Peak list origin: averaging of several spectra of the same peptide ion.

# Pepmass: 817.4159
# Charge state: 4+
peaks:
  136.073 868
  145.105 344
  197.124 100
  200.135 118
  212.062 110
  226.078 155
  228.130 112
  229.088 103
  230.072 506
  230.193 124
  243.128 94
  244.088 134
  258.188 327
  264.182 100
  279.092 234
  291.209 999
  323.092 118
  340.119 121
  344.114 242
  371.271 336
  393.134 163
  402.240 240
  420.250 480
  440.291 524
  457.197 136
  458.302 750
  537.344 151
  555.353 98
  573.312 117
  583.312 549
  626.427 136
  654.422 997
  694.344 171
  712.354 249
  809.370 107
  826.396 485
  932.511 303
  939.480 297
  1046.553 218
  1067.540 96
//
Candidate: [iTRAQ4plex]-LISPVYDNVNDNILENNQQLNEYEK[iTRAQ4plex] (prob. 99%)
Modified residues: an iTRAQ 4-plex tag on the N-terminus and an iTRAQ 4-plex tag on K25
Backbone bonds with an ion: 14 of 24
From protein: Metacaspase-3 (MCA3, Q8ILT4)
Taxon: Plasmodium falciparum
Order not shown by the fragments: Y6-D7, V9-Q18
Assignments: y1 at 291.209, b5 at 654.422, imm. Y at 136.073, b3 at 458.302, y3 at 583.312, b3-H2O at 440.291, internal DN at 230.072, y5 at 826.396, y2 at 420.250, tag ion at 145.105, b2 at 371.271, b1 at 258.188, b7 at 932.511, y6 at 939.480, y4 at 712.354, internal NDN at 344.114, y2-H2O at 402.240, internal YD at 279.092, b8 at 1046.553, y4-H2O at 694.344, internal YDN at 393.134, internal EN-H2O at 226.078, b4-H2O at 537.344, internal NDNI at 457.197, a5 at 626.427, internal EN at 244.088, a1 at 230.193, internal NI-CO at 200.135, internal NI at 228.130, y5-NH3 at 809.370, internal NN at 229.088, internal PV at 197.124, b4 at 555.353, y7 at 1067.540, internal LE at 243.128

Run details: Species of origin: Plasmodium falciparum. Method used for fragmentation: HCD.